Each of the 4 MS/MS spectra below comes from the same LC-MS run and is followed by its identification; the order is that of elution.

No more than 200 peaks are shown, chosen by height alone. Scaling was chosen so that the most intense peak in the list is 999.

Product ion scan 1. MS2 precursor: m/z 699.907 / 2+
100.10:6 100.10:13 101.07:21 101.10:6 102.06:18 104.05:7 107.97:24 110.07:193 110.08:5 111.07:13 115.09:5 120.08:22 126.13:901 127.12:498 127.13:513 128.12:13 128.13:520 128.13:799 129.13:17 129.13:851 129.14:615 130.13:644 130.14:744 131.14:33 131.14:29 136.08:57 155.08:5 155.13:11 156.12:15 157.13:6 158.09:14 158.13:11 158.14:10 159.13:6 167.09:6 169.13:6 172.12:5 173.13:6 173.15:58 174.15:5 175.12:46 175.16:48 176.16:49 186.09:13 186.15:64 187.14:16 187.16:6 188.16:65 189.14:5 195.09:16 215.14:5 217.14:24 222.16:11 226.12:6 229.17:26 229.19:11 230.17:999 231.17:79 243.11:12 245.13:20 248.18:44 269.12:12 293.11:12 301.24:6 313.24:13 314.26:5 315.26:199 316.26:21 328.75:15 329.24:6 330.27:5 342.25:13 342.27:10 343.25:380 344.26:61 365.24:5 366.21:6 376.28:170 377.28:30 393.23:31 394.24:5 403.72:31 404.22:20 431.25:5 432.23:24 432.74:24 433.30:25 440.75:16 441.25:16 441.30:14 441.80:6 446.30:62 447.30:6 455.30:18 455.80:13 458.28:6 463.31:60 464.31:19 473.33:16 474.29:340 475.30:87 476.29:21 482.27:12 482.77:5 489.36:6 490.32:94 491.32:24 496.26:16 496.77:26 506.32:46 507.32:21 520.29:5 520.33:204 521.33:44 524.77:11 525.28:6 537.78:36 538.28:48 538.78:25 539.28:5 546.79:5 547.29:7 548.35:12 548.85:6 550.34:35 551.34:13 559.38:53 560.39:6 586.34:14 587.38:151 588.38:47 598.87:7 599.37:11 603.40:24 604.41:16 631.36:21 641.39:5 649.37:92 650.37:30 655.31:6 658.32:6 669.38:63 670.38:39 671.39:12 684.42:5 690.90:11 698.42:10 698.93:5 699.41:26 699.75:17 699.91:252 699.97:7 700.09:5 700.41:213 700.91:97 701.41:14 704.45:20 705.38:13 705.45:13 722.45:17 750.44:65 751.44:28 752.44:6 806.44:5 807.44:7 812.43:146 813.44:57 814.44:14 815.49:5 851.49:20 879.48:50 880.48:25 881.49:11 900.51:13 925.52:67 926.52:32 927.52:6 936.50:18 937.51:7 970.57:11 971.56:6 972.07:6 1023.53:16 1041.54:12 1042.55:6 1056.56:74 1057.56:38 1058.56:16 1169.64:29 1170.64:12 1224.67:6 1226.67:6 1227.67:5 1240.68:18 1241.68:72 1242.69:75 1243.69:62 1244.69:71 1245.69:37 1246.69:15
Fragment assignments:
ion	m/z
immonium E	102.06
immonium M	104.05
reporter ion	126.13
reporter ion	127.12
reporter ion	127.13
reporter ion	128.12
reporter ion	128.13
reporter ion	128.13
reporter ion	129.13
reporter ion	129.13
reporter ion	129.14
reporter ion	130.13
reporter ion	130.14
reporter ion	131.14
reporter ion	131.14
immonium Y	136.08
int. MI-CO	217.14
cleaved tag	230.17
cleaved tag M+1	231.17
int. MI	245.13
int. YE	293.11
a1	315.26
a1 M+1	316.26
b1	343.25
b1 M+1	344.26
y1	376.28
y1 M+1	377.28
a2	446.30
a2 M+1	447.30
y2	463.31
y2 M+1	464.31
b2	474.29
b2 M+1	475.30
y3	520.33
y3 M+1	521.33
a3	559.38
a3 M+1	560.39
b3	587.38
b3 M+1	588.38
y4-H2O	631.36
y4	649.37
y4 M+1	650.37
precursor-H2O++	690.90
precursor++	699.91
precursor++ M+1	700.41
precursor++ M+2	700.91
precursor++ M+3	701.41
a4	722.45
b4	750.44
b4 M+1	751.44
b4 M+2	752.44
y5	812.43
y5 M+1	813.44
y5 M+2	814.44
a5	851.49
b5	879.48
b5 M+1	880.48
b5 M+2	881.49
y6	925.52
y6 M+1	926.52
y6 M+2	927.52
b6	936.50
b6 M+1	937.51
b7	1023.53
y7	1056.56
y7 M+1	1057.56
y7 M+2	1058.56
First choice: [TMT6plex]-LMIYEGSK[TMT6plex] (confident)

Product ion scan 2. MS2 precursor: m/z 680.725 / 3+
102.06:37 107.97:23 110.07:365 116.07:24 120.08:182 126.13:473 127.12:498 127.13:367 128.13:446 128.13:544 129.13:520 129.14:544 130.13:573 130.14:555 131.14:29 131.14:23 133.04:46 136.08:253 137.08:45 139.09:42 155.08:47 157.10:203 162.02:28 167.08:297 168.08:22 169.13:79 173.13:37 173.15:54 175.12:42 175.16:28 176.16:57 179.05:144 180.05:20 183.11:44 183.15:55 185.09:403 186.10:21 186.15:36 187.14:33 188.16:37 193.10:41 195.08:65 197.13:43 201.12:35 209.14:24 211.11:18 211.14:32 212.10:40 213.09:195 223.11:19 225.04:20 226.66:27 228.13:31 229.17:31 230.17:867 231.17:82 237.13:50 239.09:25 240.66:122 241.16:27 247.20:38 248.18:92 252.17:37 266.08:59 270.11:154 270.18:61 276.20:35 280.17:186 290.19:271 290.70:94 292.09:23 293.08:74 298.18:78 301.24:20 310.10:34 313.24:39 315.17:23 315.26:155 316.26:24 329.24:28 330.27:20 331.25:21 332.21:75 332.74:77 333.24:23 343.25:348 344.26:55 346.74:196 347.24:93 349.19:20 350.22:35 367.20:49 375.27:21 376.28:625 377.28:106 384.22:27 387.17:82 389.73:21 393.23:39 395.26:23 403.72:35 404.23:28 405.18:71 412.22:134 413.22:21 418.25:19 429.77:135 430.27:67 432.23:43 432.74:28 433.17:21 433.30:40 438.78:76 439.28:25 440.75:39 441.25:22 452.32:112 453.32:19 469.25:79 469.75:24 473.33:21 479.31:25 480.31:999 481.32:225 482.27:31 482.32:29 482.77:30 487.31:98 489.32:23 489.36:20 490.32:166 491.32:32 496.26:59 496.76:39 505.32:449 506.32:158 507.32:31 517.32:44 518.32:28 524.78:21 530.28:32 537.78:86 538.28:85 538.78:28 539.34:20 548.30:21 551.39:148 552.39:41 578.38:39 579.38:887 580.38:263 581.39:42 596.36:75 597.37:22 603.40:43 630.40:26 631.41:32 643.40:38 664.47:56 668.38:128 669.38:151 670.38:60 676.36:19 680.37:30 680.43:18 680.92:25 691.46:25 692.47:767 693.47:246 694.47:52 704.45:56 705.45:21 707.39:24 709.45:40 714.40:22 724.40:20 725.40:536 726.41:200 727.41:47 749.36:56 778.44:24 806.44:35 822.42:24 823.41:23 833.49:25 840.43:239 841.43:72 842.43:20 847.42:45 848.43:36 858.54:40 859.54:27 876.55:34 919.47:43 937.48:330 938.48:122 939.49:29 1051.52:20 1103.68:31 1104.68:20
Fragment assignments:
ion	m/z
immonium E	102.06
immonium H	110.07
reporter ion	126.13
reporter ion	127.12
reporter ion	127.13
reporter ion	128.13
reporter ion	128.13
reporter ion	129.13
reporter ion	129.14
reporter ion	130.13
reporter ion	130.14
reporter ion	131.14
reporter ion	131.14
immonium Y	136.08
immonium Y M+1	137.08
int. PS-CO	157.10
int. PS-H2O	167.08
int. PS-H2O M+1	168.08
int. SL-CO	173.13
int. SL-H2O	183.11
int. LP-CO	183.15
int. PS	185.09
int. PS M+1	186.10
int. SL	201.12
int. HV-CO	209.14
int. LP	211.14
int. NP	212.10
int. PD	213.09
int. LN	228.13
cleaved tag	230.17
cleaved tag M+1	231.17
int. HV	237.13
b2++	240.66
b2++ M+1	241.16
int. PDG	270.11
int. LPS-H2O	280.17
b3++	290.19
b3++ M+1	290.70
int. LPS	298.18
int. SLN	315.17
a1	315.26
a1 M+1	316.26
b1	343.25
b1 M+1	344.26
b4++	346.74
b4++ M+1	347.24
int. HVL	350.22
y1	376.28
y1 M+1	377.28
b5++	395.26
int. PSLN	412.22
int. PSLN M+1	413.22
b6-H2O++	429.77
b6-H2O++ M+1	430.27
int. PDGY	433.17
b6++	438.78
b6++ M+1	439.28
a2	452.32
a2 M+1	453.32
y6++	469.25
y6++ M+1	469.75
b2	480.31
b2 M+1	481.32
b2 M+2	482.32
y2-H2O	487.31
y2	505.32
y2 M+1	506.32
y2 M+2	507.32
a3	551.39
a3 M+1	552.39
b3	579.38
b3 M+1	580.38
b3 M+2	581.39
a4	664.47
y3	668.38
b4	692.47
b4 M+1	693.47
b4 M+2	694.47
y4-H2O	707.39
y4	725.40
y4 M+1	726.41
y4 M+2	727.41
y5-H2O	822.42
y5-NH3	823.41
y5	840.43
y5 M+1	841.43
y5 M+2	842.43
b6-H2O	858.54
b6-H2O M+1	859.54
b6	876.55
y6-H2O	919.47
y6	937.48
y6 M+1	938.48
y6 M+2	939.49
y7	1051.52
b8	1103.68
b8 M+1	1104.68
First choice: [TMT6plex]-IHVLPSLNPDGYEK[TMT6plex] (confident)

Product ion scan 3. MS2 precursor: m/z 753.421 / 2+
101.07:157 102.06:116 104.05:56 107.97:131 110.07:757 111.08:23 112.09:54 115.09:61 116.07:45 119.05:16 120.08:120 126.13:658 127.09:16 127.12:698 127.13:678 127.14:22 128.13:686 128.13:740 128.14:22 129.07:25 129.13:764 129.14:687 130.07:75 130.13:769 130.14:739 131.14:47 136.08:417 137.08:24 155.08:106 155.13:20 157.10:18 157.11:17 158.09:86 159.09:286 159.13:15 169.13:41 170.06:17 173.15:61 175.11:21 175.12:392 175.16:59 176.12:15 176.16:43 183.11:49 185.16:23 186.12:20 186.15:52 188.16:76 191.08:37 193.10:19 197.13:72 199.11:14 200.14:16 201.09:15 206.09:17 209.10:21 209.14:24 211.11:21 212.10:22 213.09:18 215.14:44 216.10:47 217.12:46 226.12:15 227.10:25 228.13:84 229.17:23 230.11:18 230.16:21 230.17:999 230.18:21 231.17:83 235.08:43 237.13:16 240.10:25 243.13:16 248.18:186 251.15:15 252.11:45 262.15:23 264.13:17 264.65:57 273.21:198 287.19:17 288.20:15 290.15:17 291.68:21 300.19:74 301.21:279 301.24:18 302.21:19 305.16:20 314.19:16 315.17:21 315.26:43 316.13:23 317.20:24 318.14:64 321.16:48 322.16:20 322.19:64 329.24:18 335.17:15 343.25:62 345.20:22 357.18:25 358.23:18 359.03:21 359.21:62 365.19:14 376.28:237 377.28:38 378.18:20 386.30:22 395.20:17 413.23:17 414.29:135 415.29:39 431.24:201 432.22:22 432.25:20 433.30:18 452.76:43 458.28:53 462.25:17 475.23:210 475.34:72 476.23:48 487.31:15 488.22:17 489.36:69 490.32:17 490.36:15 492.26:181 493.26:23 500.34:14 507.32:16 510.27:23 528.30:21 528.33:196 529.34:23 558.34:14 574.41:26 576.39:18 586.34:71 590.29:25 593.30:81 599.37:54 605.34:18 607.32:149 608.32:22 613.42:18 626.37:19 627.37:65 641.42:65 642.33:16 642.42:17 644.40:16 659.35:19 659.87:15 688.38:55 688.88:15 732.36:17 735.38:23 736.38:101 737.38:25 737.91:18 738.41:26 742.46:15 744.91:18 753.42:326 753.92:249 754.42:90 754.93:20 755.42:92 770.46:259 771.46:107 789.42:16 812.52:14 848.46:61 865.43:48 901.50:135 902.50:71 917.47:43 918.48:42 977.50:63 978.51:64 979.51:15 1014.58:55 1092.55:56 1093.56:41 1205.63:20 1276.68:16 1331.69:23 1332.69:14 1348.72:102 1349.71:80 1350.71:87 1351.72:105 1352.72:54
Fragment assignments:
ion	m/z
immonium E	102.06
immonium M	104.05
immonium R-NH3	112.09
reporter ion	126.13
reporter ion	127.12
reporter ion	127.13
reporter ion	127.14
reporter ion	128.13
reporter ion	128.13
reporter ion	128.14
reporter ion	129.13
reporter ion	129.14
reporter ion	130.13
reporter ion	130.14
reporter ion	131.14
immonium Y	136.08
immonium Y M+1	137.08
y1-H2O	157.11
y1-NH3	158.09
y1	175.12
y1 M+1	176.12
cleaved tag	230.17
cleaved tag M+1	231.17
a1	273.21
b1	301.21
b1 M+1	302.21
int. PGY	318.14
y2-NH3	321.16
int. NIE	357.18
y3-NH3	378.18
a2	386.30
y3	395.20
b2	414.29
b2 M+1	415.29
y4-NH3	475.23
y4-NH3 M+1	476.23
int. NIEM	488.22
y4	492.26
y4 M+1	493.26
a3	500.34
b3	528.33
b3 M+1	529.34
y5	605.34
a4	613.42
b4	641.42
b4 M+1	642.42
y6	736.38
y6 M+1	737.38
a5	742.46
precursor-NH3++	744.91
precursor++	753.42
precursor++ M+1	753.92
precursor++ M+2	754.42
precursor++ M+3	754.93
b5	770.46
b5 M+1	771.46
y7	865.43
b6	901.50
b6 M+1	902.50
y8	978.51
y8 M+1	979.51
b7	1014.58
y9	1092.55
y9 M+1	1093.56
y10	1205.63
First choice: [TMT6plex]-ALNIEMLPGYR (confident)

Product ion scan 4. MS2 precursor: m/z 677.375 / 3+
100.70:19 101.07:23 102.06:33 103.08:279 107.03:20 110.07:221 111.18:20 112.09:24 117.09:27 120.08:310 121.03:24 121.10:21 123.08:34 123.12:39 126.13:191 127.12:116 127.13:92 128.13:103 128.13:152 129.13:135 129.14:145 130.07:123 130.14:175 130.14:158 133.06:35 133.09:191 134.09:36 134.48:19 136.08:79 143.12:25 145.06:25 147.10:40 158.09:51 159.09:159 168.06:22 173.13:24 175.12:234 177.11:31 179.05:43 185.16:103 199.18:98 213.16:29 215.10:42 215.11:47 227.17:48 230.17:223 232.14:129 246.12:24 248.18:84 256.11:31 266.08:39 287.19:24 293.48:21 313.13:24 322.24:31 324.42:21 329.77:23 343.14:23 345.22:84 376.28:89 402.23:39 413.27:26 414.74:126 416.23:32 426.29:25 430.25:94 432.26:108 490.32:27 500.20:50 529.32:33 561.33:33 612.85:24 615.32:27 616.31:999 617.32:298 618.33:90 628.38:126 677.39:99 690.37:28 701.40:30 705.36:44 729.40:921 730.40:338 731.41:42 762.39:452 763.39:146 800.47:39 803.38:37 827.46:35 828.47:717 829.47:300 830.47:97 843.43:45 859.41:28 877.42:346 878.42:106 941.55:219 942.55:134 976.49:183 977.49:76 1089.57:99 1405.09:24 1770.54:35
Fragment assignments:
ion	m/z
immonium E	102.06
immonium R-NH3	112.09
reporter ion	126.13
reporter ion	127.12
reporter ion	127.13
reporter ion	128.13
reporter ion	128.13
reporter ion	129.13
reporter ion	129.14
reporter ion	130.14
reporter ion	130.14
int. GS	145.06
y1-NH3	158.09
immonium W	159.09
y1	175.12
int. IV-CO	185.16
int. LL-CO	199.18
int. IV	213.16
int. VD	215.10
y2-NH3	215.11
int. LL	227.17
cleaved tag	230.17
y2	232.14
y3	345.22
b2	430.25
y4	432.26
b4	616.31
b4 M+1	617.32
b4 M+2	618.33
a5	701.40
y6	705.36
b5	729.40
b5 M+1	730.40
b5 M+2	731.41
y7	762.39
y7 M+1	763.39
a6	800.47
b6	828.47
b6 M+1	829.47
b6 M+2	830.47
y8-H2O	859.41
y8	877.42
y8 M+1	878.42
b7	941.55
b7 M+1	942.55
y9	976.49
y9 M+1	977.49
y10	1089.57
First choice: [TMT6plex]-AEADIVLLVDGSWSIGR (confident)

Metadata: organism=Homo sapiens. Conditions of this sample: run type: fraction series; material: corneal stroma tissue (surgical lenticule); clinical group: myopia; tmt channels: low myopia (3 pools) and high myopia (3 pools); fraction: fraction 11. Protease: trypsin. Mass spectrometer Q Exactive, fragmentation HCD.